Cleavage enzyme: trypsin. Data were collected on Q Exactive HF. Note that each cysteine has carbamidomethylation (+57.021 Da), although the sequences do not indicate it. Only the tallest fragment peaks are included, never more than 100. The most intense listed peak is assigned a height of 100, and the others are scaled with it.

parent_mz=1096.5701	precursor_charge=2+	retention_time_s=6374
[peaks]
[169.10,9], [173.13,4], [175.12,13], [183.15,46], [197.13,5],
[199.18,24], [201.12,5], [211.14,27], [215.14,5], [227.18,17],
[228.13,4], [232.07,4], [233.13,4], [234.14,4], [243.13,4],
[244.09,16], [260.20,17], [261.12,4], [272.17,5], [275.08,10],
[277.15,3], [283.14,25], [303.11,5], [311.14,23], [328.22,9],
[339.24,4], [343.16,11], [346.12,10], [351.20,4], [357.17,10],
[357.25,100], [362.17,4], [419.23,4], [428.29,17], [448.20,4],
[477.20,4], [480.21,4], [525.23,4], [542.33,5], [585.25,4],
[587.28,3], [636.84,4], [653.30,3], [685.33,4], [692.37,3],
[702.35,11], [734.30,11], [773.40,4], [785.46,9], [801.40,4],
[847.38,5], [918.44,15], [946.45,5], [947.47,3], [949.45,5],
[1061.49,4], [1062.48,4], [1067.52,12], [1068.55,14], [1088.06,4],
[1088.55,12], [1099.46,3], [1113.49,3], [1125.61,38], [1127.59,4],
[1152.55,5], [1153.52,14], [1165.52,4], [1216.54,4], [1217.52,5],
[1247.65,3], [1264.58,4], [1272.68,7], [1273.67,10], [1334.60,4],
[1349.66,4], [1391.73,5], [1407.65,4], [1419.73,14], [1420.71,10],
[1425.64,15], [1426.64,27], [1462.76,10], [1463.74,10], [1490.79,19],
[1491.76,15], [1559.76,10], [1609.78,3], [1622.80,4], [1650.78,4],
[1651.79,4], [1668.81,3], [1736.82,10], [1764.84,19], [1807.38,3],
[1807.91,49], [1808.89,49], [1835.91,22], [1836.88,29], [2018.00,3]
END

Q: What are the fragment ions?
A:
- 357.25: y(3)
- 1125.61: b(10)
- 199.18: a(2)
- 1835.91: b(16)
- 1490.79: b(13)
- 1764.84: b(15)
- 428.29: y(4)
- 227.18: b(2)
- 260.20: y(2)
- 918.44: b(16)^2
- 1419.73: b(12)
- 1067.52: y(9)
- 702.35: y(6)
- 346.12: internal ACN
- 328.22: b(3)
- 785.46: b(7)
- 1272.68: b(11)
- 542.33: y(5)
- 773.40: y(7)
- 339.24: y(3)-H2O
- 636.84: b(11)^2
- 1651.79: b(14) 13C
- 1088.06: parent-NH3^2
- 685.33: y(6)-NH3
- 419.23: internal ITFG
- 1165.52: y(10)-NH3
- 1650.78: b(14)
- 1407.65: y(12)
- 1622.80: a(14)

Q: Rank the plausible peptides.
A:
1. IITFGPRPQDFFACNAPIK: very high, 99%

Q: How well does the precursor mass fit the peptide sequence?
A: From the calculated m/z, 1096.5697, an error of +0.4 ppm follows.

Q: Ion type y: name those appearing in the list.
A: y2, y3, y4, y5, y6, y7, y9 and y12.

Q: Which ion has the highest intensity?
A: Ion: y(3). m/z: 357.25. Corresponds to the last 3 residues (PIK), charge 1+.